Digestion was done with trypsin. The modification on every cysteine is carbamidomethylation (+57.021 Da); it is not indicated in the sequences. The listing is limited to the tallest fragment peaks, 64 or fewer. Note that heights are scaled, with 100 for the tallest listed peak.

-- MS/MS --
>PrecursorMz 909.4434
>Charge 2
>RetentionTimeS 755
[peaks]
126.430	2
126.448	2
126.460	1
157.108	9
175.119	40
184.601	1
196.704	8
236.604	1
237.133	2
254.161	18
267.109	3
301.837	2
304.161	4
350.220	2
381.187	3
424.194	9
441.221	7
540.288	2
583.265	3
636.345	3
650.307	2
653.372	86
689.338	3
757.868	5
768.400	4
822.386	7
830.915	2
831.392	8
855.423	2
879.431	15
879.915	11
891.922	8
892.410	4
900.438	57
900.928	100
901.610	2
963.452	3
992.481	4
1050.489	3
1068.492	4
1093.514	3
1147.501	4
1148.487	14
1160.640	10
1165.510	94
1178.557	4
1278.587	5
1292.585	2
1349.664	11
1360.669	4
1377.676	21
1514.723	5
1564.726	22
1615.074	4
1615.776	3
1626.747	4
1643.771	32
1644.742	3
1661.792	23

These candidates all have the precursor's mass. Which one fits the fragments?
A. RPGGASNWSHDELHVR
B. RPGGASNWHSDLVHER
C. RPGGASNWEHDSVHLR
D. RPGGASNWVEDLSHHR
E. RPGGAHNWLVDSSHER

Candidate B.

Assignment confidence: very high
What each peak is: 175.119: y1; 304.161: y2; 441.221: y3; 540.288: y4; 653.372: y5; 768.400: y6; 855.423: y7; 992.481: y8; 1178.557: y9; 1564.726: y14; 1661.792: y15; 831.392: y15^2+; 254.161: b2; 963.452: b9; 1050.489: b10; 1165.510: b11; 583.265: b11^2+; 1278.587: b12; 1377.676: b13; 689.338: b13^2+; 1514.723: b14; 757.868: b14^2+; 1643.771: b15; 822.386: b15^2+; 157.108: y1-H2O; 424.194: y3-NH3; 636.345: y5-NH3; 1644.742: y15-NH3; 237.133: b2-NH3; 1147.501: b11-H2O; 1148.487: b11-NH3; 1626.747: b15-NH3; 1349.664: a13; 1615.776: a15; 900.438: parent-H2O^2+; 900.928: parent-NH3^2+; 267.109: int. HE; 350.220: int. LVH